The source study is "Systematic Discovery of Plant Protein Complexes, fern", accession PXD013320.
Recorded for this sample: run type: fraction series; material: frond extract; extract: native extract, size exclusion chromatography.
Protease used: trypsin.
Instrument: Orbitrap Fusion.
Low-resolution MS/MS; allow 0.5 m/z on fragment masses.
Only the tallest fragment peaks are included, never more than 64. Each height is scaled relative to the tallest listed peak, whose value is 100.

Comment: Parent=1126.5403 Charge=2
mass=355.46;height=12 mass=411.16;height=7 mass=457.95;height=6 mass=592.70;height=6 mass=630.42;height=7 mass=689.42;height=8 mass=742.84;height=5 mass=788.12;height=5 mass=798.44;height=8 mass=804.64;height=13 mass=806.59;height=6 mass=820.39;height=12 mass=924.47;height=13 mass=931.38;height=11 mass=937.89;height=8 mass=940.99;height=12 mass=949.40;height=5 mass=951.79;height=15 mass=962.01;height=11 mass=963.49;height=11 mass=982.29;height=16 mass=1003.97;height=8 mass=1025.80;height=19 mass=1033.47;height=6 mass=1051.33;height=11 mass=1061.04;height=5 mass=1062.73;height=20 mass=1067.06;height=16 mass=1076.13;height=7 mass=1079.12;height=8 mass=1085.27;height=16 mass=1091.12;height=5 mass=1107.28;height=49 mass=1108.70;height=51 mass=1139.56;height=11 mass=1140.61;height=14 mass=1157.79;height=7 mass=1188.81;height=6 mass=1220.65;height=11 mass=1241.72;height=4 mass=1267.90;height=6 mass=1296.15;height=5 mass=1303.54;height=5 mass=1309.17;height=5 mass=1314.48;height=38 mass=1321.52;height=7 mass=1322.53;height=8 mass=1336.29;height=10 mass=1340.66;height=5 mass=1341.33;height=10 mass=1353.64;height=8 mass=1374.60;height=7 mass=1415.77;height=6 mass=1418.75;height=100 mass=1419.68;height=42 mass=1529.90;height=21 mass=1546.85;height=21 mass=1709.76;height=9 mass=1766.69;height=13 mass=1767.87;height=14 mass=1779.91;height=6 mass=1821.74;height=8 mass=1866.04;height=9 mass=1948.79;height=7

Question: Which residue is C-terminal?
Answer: Arginine, written R.

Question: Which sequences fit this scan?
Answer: {"MPSAVGYQPTLGTEMGSLQER": "firm, 99%"}

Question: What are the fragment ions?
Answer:
* 689.42 = y6
* 820.39 = y7
* 949.40 = y8
* 1107.28 = y10
* 1220.65 = y11
* 1321.52 = y12
* 1418.75 = y13
* 1546.85 = y14
* 1709.76 = y15
* 1766.69 = y16
* 1866.04 = y17
* 1061.04 = y20^2+
* 931.38 = b9
* 1948.79 = b19
* 1033.47 = y9-NH3
* 924.47 = y17-H2O^2+
* 1415.77 = b14-NH3
* 1419.68 = y13 isotope
* 1767.87 = y16 isotope

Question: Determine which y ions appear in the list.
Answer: y6, y7, y8, y10, y11, y12, y13, y14, y15, y16, y17 and y20.

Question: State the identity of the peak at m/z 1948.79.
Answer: mz=1948.79; ion=b19; description=the first 19 residues (MPSAVGYQPTLGTEMGSLQ), charge 1+

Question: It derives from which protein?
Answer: ATP synthase subunit beta (KP509_09G048700, A0A8T2UAB2), residues 290 to 310; it is shared, with other genes numbering 5.